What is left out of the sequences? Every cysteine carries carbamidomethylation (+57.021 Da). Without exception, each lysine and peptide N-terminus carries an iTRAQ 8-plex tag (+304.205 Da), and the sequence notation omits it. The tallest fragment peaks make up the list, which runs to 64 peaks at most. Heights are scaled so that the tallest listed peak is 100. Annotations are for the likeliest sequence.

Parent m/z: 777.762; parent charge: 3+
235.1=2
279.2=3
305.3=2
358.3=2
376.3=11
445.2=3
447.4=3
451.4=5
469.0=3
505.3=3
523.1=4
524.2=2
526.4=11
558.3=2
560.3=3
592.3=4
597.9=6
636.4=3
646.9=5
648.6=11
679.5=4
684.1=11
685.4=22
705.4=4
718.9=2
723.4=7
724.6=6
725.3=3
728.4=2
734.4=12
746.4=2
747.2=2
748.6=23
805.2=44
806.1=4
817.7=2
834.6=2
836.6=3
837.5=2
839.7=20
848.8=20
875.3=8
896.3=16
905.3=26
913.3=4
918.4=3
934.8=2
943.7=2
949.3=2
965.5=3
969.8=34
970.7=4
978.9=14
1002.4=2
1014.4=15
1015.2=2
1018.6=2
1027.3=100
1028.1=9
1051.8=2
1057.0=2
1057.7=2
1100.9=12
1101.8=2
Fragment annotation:
279.2 y2
523.1 y4
636.4 y5
723.4 y6
836.6 y7
965.5 y8
978.9 y15++
376.3 b1
447.4 b2
1051.8 b5
526.4 b5++
648.6 b7++
684.1 b8++
748.6 b9++
805.2 b10++
848.8 b11++
905.3 b12++
969.8 b13++
1027.3 b14++
1100.9 b15++
705.4 y6-H2O
839.7 b11-H2O++
896.3 b12-H2O++
Likeliest peptide: AAGKDPFAELSLEDFL
Match probability: 99%
Modified residues: only the fixed ones
Monoisotopic mass: 2330.2619 Da
Backbone bonds with an ion: 12 of 15
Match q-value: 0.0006

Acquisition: The material is from Rattus rattus. Conditions of this sample: material: INS-1E insulinoma cells; strain: INS-1E. Cleavage enzyme: trypsin. Data were collected with CID fragmentation on LTQ Orbitrap Velos. Fragments were measured at unit resolution, so match them within 0.5 m/z.